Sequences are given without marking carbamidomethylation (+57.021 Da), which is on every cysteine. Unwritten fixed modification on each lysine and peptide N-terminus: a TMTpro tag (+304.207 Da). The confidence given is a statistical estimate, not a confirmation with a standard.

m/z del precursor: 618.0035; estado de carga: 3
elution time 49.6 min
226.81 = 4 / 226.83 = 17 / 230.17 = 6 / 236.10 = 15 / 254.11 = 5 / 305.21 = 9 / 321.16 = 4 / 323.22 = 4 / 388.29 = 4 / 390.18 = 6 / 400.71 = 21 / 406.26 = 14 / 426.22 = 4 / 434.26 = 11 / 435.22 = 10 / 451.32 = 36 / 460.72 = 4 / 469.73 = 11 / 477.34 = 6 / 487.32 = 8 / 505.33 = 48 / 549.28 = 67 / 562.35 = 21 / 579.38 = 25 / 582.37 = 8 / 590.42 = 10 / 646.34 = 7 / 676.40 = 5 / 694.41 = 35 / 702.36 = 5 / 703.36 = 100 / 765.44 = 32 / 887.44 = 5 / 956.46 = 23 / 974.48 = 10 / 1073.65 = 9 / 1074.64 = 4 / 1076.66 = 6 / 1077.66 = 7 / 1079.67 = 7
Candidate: EDPGPSSLADQK
Confidence: confident, 99%
Mods: only the fixed ones; Elemental formula: C67[13C]14H132N16[15N]4O28; Monoisotopic mass: 1850.9871 Da; Precursor error: +0.8 ppm; Matched intensity: 63%; Neutral mass: 1850.989 Da
Ion assignments: 451.32 y1 | 579.38 y2 | 694.41 y3 | 765.44 y4 | 434.26 b1 | 549.28 b2 | 646.34 b3 | 703.36 b4 | 887.44 b6 | 974.48 b7 | 562.35 y2-NH3 | 676.40 y3-H2O | 956.46 b7-H2O | 406.26 a1 | 305.21 tag ion

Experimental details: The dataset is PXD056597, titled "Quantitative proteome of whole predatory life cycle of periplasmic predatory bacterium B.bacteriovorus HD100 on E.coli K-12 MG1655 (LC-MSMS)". Species: Bdellovibrio bacteriovorus HD100. Sample conditions: strain: HD100 and K-12 MG1655; material: cell pellet; genotype: wild type; medium: Ca/HEPES buffer. Digest: trypsin. Note that the instrument was Orbitrap Fusion Lumos.